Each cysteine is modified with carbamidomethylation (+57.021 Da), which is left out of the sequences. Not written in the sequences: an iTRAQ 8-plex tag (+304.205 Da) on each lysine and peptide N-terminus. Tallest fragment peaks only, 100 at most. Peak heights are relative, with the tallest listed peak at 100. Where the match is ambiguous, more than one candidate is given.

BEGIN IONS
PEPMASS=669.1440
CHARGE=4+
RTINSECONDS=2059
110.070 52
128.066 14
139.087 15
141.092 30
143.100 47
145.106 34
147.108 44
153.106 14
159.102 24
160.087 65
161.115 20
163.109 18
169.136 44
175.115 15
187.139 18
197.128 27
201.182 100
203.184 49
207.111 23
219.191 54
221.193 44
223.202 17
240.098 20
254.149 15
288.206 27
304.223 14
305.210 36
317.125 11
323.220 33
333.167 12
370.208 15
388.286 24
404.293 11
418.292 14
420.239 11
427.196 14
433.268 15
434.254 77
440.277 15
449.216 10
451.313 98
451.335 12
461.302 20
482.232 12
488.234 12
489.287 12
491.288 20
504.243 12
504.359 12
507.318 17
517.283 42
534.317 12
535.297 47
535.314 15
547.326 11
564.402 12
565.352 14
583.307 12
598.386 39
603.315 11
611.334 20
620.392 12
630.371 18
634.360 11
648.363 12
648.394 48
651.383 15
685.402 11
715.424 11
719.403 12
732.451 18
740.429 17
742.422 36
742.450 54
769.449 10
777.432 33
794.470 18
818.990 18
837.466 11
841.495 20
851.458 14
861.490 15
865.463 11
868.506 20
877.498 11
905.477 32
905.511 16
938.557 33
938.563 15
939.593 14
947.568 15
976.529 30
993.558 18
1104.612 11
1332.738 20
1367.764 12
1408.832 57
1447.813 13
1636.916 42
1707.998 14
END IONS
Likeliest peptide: ETLEQAKVEVPVGSFK
Estimated confidence: 0.99
Other candidates: none in contention
Modifications: only the fixed ones
Calculated monoisotopic mass: 2672.5517 Da
Error: -1.8 ppm
Explained intensity: 32%
Backbone bonds with an ion: 13 of 15
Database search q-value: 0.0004
Protein: Plectin (Plec, Q9QXS1)
Position in protein: 3376-3391
Neutral mass: 2672.547 Da
Peak annotations: int PVG at 254.149; intact tag at 305.210; b1 at 434.254; y1 at 451.313; b2-H2O at 517.283; b2 at 535.297; y2 at 598.386; a3 at 620.392; b3-H2O at 630.371; b3 at 648.394; int AKVE at 732.451; y4 at 742.450; b4 at 777.432; y5 at 841.495; b10++ at 868.506; a5 at 877.498; b5 at 905.477; y6 at 938.563; b6 at 976.529; b7 at 1408.832; b9 at 1636.916

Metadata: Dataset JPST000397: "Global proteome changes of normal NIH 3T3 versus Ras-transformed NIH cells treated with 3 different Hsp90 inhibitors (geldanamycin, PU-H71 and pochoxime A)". Source organism: Mus musculus. Sample details: material: cultured fibroblast cells; time: 24 h treatment; medium: DMEM with 10% fetal bovine serum; mixed in run: normal NIH-3T3 and Ras-transformed NIH-3T3 cells treated with vehicle (DMSO), geldanamycin, PU-H71 or pochoxime A. Protease used: trypsin. Data acquired on TripleTOF 5600.